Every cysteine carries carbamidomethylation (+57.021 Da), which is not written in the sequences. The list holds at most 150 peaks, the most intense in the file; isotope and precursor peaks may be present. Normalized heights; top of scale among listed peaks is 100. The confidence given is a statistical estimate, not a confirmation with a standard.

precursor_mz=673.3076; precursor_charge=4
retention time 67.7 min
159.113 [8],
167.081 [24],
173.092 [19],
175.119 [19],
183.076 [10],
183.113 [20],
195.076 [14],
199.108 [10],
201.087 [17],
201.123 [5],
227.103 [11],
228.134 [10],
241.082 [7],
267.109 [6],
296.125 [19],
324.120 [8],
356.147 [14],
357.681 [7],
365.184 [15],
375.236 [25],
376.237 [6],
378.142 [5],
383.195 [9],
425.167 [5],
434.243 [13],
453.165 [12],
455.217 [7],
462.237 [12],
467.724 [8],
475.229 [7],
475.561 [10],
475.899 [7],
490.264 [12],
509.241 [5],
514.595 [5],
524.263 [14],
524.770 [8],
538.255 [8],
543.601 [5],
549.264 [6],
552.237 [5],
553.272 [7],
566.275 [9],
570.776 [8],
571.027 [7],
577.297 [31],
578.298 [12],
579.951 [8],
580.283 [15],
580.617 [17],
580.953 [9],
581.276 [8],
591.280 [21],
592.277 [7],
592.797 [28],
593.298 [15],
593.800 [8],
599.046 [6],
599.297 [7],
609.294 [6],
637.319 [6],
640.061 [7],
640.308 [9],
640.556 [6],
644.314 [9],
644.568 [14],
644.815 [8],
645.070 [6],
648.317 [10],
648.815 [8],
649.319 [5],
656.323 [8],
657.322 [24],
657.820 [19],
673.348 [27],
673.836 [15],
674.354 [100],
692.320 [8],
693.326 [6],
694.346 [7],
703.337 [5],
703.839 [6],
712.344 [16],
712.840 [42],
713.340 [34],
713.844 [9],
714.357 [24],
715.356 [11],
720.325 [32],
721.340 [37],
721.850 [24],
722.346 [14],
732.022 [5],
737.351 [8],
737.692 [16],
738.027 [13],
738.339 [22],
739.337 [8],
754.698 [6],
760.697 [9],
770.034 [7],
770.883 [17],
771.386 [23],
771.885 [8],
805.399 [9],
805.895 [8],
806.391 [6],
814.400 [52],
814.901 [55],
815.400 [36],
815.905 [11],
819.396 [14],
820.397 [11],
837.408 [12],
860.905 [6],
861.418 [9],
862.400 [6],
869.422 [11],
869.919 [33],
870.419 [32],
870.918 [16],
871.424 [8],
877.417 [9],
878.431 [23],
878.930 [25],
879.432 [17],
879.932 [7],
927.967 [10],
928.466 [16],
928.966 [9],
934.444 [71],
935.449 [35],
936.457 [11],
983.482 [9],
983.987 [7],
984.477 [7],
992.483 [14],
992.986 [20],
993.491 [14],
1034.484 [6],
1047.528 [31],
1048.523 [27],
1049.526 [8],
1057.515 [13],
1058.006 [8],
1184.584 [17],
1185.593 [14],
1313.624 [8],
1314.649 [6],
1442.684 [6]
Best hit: EALS[+79.9663]PEEVQSVQEHLGYHSDSLR, probability 99%
PTMs: phosphorylation on S4
Precursor error: -0.3 ppm
Backbone bonds with an ion: 18 of 22
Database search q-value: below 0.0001
Source protein: Anamorsin (Ciapin1, Q8WTY4)
Organism: Mus musculus
Precursor neutral mass: 2689.201 Da
Explained peaks:
173.09: a2+
175.12: y1+
183.08: b2-H2O+
183.11: internal SL-H2O
199.11: internal PE-CO
201.09: b2+
201.12: internal SL
227.10: internal PE
228.13: internal VQ
267.11: internal EH
356.15: internal PEE
357.68: y6++
375.24: y3+
376.24: y3+ iso1
378.14: internal LS[+79.9663]P
383.20: b4-H3PO4+
455.22: internal PEEV
467.72: y8++
490.26: y4+
524.26: y9++
577.30: y5+
578.30: y5+ iso1
592.80: y10++
593.30: y10++ iso1
593.80: y10++ iso2
609.29: b6-H3PO4+
648.32: y11-H2O++
648.82: y11-H2O++ iso1
649.32: y11-H2O++ iso2
657.32: y11++
657.82: y11++ iso1
712.34: y12-H2O++
712.84: y12-NH3++
713.34: y12-NH3++ iso1
713.84: y12-NH3++ iso2
714.36: y6+
715.36: y6+ iso1
721.34: y12++
737.35: y19+++
737.69: y19+++ iso1
738.03: y19+++ iso2
738.34: b7-H3PO4+
739.34: b7-H3PO4+ iso1
770.88: y13++
771.39: y13++ iso1
771.89: y13++ iso2
805.40: y14-H2O++
805.90: y14-H2O++ iso1
806.39: y14-H2O++ iso2
814.40: y14++
814.90: y14++ iso1
815.40: y14++ iso2
815.91: y14++ iso3
837.41: b8-H3PO4+
869.42: y15-H2O++
869.92: y15-NH3++
870.42: y15-NH3++ iso1
870.92: y15-NH3++ iso2
871.42: y15-NH3++ iso3
877.42: y7+
878.43: y15++
878.93: y15++ iso1
879.43: y15++ iso2
879.93: y15++ iso3
927.97: y16++
928.47: y16++ iso1
928.97: y16++ iso2
934.44: y8+
935.45: y8+ iso1
936.46: y8+ iso2
983.48: y17-H2O++
983.99: y17-H2O++ iso1
992.48: y17++
992.99: y17++ iso1
993.49: y17++ iso2
1047.53: y9+
1048.52: y9+ iso1
1049.53: y9+ iso2
1184.58: y10+
1185.59: y10+ iso1
1313.62: y11+

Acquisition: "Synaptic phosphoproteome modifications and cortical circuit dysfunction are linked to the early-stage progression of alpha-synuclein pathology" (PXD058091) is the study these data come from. The material is from Mus musculus. Conditions of this sample: strain: C57; material: sensorimotor cortex homogenate; treatment: alpha-synuclein preformed fibrils; time: 3 months post-injection; extract: phosphopeptide enrichment (PolyMAC). Proteolytic enzyme: trypsin. The peptide ions were fragmented by HCD; the mass spectrometer was Orbitrap Fusion Lumos.